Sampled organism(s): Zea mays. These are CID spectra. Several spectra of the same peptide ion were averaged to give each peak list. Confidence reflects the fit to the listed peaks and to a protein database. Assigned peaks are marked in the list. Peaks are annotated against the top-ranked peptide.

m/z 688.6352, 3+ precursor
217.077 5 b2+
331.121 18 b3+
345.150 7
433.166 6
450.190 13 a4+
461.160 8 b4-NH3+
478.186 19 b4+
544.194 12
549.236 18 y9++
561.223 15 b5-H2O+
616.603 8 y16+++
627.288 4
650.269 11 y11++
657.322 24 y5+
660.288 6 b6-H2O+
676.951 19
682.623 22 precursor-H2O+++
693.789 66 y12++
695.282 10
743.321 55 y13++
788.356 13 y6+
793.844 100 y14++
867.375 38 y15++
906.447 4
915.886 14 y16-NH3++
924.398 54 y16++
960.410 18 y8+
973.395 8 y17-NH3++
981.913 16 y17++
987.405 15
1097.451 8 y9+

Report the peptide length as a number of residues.
18 residues long.

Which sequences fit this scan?
TN(deam)NFTVSAMHGDMPQQER, probability 98%